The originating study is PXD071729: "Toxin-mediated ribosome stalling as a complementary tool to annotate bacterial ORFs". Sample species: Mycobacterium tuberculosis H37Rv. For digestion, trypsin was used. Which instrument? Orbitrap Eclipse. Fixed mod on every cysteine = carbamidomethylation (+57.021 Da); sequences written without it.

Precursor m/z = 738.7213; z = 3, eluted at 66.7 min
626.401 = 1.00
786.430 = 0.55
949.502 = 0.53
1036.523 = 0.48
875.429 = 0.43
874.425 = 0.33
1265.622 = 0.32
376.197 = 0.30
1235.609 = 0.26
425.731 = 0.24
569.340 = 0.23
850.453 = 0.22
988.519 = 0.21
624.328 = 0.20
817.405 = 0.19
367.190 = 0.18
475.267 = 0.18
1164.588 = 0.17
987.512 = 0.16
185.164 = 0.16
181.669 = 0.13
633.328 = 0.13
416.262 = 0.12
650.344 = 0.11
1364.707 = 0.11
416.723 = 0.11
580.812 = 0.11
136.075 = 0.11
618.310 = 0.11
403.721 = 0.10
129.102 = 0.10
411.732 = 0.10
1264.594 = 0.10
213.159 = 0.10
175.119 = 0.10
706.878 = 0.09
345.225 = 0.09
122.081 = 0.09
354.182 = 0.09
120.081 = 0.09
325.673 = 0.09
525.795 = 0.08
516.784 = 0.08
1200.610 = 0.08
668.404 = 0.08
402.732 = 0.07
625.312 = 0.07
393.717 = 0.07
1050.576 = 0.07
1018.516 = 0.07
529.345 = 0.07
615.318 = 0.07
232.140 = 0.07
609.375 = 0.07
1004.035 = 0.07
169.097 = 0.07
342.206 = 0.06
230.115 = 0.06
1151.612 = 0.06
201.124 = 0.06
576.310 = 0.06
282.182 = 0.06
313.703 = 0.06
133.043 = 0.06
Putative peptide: KANAQHTVVTQSYCPLALGR
Assignment confidence: 99%
Also possible: none
Mods: only the fixed ones; Precursor error: +2.1 ppm; Backbone bonds with an ion: 14 of 19; From protein: Aldo-keto reductase Rv2971 (Rv2971, P9WQA5); Residues: 182-201; Taxon: Mycobacterium tuberculosis
Matched peaks: 133.043 is Imm-C(cam) | 136.075 is Imm-Y | 175.119 is y1 | 201.124 is internal TV | 230.115 is internal TQ | 232.140 is y2 | 282.182 is internal PLA | 313.703 is y6²⁺ | 325.673 is b6²⁺ | 345.225 is y3 | 367.190 is b7-H2O²⁺ | 376.197 is b7²⁺ | 393.717 is y7²⁺ | 416.262 is y4 | 416.723 is b8-H2O²⁺ | 425.731 is b8²⁺ | 475.267 is b9²⁺ | 516.784 is b10-H2O²⁺ | 525.795 is b10²⁺ | 529.345 is y5 | 580.812 is b11-H2O²⁺ | 609.375 is y6-NH3 | 624.328 is b12-H2O²⁺ | 626.401 is y6 | 633.328 is b12²⁺ | 650.344 is b6 | 786.430 is y7 | 850.453 is b8 | 949.502 is y8 | 1018.516 is y9-H2O | 1036.523 is y9 | 1050.576 is b10 | 1164.588 is y10 | 1265.622 is y11 | 1364.707 is y12